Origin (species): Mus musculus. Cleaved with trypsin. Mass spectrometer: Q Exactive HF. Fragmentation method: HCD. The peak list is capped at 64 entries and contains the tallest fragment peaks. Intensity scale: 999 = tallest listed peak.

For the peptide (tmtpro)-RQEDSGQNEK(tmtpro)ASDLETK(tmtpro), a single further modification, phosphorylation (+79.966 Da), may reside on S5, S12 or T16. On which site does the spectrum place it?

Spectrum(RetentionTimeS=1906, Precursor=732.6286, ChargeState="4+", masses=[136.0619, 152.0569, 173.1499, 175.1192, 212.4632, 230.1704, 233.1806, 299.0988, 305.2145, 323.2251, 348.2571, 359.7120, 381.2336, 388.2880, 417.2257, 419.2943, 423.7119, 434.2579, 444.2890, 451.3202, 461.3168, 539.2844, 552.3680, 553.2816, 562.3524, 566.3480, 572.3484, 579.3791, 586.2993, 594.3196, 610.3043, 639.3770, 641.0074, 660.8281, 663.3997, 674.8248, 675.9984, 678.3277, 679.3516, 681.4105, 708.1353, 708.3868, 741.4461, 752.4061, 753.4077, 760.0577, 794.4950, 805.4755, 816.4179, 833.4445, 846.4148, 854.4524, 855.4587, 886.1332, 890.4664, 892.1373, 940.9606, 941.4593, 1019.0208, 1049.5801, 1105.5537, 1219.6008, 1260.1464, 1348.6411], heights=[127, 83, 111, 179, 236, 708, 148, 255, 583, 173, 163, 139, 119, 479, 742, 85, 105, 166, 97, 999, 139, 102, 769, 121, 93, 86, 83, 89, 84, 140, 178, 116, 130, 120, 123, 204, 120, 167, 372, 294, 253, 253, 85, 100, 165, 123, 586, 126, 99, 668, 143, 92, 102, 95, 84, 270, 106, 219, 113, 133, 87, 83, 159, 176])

A modification at S12 accounts for y2 at 552.3680, y3 at 681.4105 and y4 at 794.4950, whereas one at T16 does not. The evidence from b8++ at 610.3043, b9++ at 674.8248 and b9 at 1348.6411 fits S12 and not S5. The modification is located at S12, i.e. (tmtpro)-RQEDSGQNEK(tmtpro)AS(ph)DLETK(tmtpro).

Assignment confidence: 99%
Identified fragments:
451.32	y1
552.37	y2
417.23	b4++
833.44	b4
794.50	y4
305.21	whole tag
681.41	y3
708.39	precursor-H3PO4++++ iso1
708.14	precursor-H3PO4++++
674.82	b9++
610.30	b8++
1348.64	b9
594.32	b10+++
461.32	b1
359.71	b3++
1049.58	y7-H3PO4
663.40	y3-H2O
553.28	b7++
816.42	b4-NH3
562.35	internal EK(tmtpro)
1105.55	b7
741.45	y8-H3PO4++
572.35	b2-NH3
1219.60	b8